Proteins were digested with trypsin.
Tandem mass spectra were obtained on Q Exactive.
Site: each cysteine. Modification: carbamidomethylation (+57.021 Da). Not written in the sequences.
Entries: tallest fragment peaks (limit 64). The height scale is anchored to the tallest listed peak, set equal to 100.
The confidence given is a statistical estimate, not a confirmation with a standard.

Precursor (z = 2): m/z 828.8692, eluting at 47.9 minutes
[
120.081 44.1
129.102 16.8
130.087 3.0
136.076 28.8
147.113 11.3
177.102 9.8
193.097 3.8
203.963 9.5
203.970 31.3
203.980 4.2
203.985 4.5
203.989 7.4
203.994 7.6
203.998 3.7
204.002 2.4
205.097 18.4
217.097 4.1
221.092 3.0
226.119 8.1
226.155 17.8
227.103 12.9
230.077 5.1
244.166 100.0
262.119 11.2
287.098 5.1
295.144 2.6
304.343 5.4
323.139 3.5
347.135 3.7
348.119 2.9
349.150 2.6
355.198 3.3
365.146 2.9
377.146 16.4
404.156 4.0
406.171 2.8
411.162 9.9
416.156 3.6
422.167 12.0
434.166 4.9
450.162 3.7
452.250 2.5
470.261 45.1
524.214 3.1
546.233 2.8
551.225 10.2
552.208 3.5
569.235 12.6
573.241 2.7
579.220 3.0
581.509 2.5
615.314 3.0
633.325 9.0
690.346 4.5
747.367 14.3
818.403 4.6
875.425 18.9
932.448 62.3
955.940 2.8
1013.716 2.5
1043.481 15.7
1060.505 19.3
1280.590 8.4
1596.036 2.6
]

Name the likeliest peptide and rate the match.
* FGGDGYQGGAGGYPEPK, 0.99

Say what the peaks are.
y1+ (147.113), y2+ (244.166), y4+ (470.261), y5+ (633.325), y6+ (690.346), y7+ (747.367), y8+ (818.403), y9+ (875.425), y10+ (932.448), y11+ (1060.505), y13+ (1280.590), b2+ (205.097), b3+ (262.119), b4+ (377.146), b5+ (434.166), y1-H2O+ (129.102), y1-NH3+ (130.087), y2-H2O+ (226.155), y3-H2O+ (355.198), y4-H2O+ (452.250), y5-H2O+ (615.314), y11-NH3+ (1043.481), b5-H2O+ (416.156), b6-H2O+ (579.220), a2+ (177.102), a4+ (349.150), a5+ (406.171), int(GY-CO) (193.097), int(GY) (221.092), int(PE) (227.103), int(GGD) (230.077), int(GGDG) (287.098), F immonium (120.081), Y immonium (136.076)

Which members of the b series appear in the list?
b2, b3, b4 and b5.